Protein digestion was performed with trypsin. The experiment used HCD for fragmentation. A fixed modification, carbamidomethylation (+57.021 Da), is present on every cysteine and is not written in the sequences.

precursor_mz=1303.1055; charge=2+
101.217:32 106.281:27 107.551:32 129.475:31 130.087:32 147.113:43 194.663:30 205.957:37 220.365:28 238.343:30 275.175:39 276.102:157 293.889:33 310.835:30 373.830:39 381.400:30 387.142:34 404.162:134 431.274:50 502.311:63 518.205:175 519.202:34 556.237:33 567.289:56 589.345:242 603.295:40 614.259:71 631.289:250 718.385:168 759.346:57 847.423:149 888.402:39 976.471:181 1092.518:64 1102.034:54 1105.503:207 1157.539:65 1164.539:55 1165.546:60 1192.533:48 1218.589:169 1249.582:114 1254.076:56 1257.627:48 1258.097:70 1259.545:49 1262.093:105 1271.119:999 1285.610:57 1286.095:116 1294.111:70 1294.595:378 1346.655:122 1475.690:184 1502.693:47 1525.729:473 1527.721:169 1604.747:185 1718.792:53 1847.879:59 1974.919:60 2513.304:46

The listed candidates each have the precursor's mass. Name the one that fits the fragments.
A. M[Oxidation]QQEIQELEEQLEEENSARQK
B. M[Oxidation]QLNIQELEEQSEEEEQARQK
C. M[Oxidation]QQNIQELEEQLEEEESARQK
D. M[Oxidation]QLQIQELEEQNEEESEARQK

Option C: M[Oxidation]QQNIQELEEQLEEEESARQK. Matching b and y ions: 8 for A, 6 for B, 22 for C and 11 for D.

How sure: 99%
Assigned peaks: parent-NH3++ (1294.60), b5 (631.29), y5 (589.35), y9 (1105.50), y13 (1604.75), y12 (1475.69), y8 (976.47), b4 (518.21), y10 (1218.59), y6 (718.39), b2 (276.10), y7 (847.42), b3 (404.16), y11 (1346.66), b5-NH3 (614.26), parent-H2O++ (1294.11), y18-H2O++ (1092.52), y4 (502.31), y19++ (1165.55), y16 (1974.92), b6 (759.35), b5-CH4SO (567.29), y3 (431.27), b10 (1259.55), y1 (147.11), a5 (603.30), b7 (888.40), y2 (275.18), y1-NH3 (130.09)